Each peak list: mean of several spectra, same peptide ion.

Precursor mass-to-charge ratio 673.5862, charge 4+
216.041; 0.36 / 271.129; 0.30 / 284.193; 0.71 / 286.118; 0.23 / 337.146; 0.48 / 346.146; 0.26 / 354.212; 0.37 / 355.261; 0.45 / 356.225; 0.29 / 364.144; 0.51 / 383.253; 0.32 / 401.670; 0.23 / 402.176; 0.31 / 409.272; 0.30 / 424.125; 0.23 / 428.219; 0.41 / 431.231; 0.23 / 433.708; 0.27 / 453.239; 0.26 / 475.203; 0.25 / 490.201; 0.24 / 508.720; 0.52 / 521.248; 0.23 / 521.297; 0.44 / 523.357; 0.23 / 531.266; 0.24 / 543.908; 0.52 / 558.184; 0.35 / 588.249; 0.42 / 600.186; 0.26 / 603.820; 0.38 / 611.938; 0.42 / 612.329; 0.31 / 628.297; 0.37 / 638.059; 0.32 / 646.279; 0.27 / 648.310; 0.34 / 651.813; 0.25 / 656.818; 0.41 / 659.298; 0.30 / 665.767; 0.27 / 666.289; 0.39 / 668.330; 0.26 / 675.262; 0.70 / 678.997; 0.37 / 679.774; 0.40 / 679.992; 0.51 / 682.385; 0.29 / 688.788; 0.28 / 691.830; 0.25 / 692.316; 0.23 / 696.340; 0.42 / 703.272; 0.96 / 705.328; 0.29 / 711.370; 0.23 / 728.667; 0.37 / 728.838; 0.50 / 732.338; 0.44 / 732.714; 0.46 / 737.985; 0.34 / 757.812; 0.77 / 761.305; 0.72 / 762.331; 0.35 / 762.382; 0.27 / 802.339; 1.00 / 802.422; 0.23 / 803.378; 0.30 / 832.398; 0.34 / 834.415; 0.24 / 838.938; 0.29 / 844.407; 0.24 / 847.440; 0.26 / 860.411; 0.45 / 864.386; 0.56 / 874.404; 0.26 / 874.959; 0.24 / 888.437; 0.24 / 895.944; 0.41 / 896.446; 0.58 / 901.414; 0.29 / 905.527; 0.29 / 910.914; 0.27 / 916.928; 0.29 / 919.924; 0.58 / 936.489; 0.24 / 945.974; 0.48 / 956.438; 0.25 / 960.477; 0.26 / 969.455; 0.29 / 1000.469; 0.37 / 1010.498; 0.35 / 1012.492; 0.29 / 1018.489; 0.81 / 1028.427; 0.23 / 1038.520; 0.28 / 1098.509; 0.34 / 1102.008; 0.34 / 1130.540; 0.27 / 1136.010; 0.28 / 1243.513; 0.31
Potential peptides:
1. IGLVNC(cam)PVLVIHGTSDDVVDC(cam)SHGK (very strong, 99%)
PTMs: carbamidomethylation on C6 and carbamidomethylation on C21; Formula: C114H187N33O38S2; Bonds covered: 13 of 24
Marked peaks:
- y4, 428.219
- y5, 588.249
- y6, 703.272
- y7, 802.339
- y7 2+, 401.670
- y8, 901.414
- y9 2+, 508.720
- y13 2+, 688.788
- y17 2+, 919.924
- y18 2+, 969.455
- y19 3+, 678.997
- y20 3+, 732.338
- y22 3+, 803.378
- b3, 284.193
- b4, 383.253
- b17 2+, 895.944
- y5-NH3 2+, 286.118
- y13-H2O 2+, 679.774
- y17-H2O 2+, 910.914
- b18-H2O 2+, 936.489
- a4, 355.261
- internal PVLV, 409.272
- b17 2+ 13C, 896.446

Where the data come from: Source species: Zea mays. Fragmentation used: CID.